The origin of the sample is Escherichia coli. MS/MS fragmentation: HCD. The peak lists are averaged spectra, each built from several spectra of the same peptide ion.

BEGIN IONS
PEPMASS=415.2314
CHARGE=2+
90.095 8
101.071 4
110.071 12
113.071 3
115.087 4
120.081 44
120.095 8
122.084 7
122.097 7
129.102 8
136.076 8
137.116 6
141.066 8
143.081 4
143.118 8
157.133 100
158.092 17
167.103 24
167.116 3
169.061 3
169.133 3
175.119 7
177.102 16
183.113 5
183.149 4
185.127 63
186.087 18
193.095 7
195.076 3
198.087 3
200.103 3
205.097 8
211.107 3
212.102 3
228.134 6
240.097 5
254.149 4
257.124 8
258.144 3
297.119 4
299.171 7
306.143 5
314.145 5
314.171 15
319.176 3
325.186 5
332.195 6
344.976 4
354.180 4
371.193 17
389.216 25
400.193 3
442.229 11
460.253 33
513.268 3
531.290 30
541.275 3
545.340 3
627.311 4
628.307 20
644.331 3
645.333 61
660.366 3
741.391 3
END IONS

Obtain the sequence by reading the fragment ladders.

The precursor has m/z 415.2314 and charge 2+, which gives a neutral mass of 828.448 Da.

y series, read from the C-terminus, starting from water plus a proton (19.018):
y? 332.195: +313.177 = a stretch of undetermined residues
y? 389.216: +57.021 = G
y? 460.253: +71.037 = A
y? 531.290: +71.037 = A
Intact peptide (MH+) less the final y ion: 298.17 = a stretch of undetermined residues

Reading from the N-terminal end, the b series starts at a proton (1.007):
b2 185.127: +184.120 = a gap consistent with A + L/I
b3 299.171: +114.044 = N
b? 645.333: +346.162 = a stretch of undetermined residues
From: last b ion; to: whole peptide (MH+ - H2O); difference: 166.11 = R(+10.01)

From b 645.333, y 332.195 and the neutral mass: 147.07 = F

The steps fix [184.120]NAAGFR[Label:13C(6)15N(4)], where a mass stands for residues that they leave open.

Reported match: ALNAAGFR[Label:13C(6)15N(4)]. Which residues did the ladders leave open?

- AL: calculated 184.121, observed 184.120
Whole peptide: calculated 828.448 Da, measured 828.448.

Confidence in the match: almost certain, 99%
Assigned peaks: 115.09: internal AA-CO | 120.08: immonium F | 143.08: internal AA | 157.13: a_2 | 158.09: internal NA-CO | 167.12: b_2-H2O | 177.10: internal GF-CO | 185.13: b_2 | 186.09: internal NA | 200.10: internal AAG | 205.10: internal GF | 228.13: internal LN | 257.12: internal NAA | 299.17: b_3 | 314.15: internal NAAG | 332.20: y_2 | 389.22: y_3 | 460.25: y_4 | 531.29: y_5 | 628.31: b_7-NH3 | 645.33: b_7 | 741.39: y_7-NH3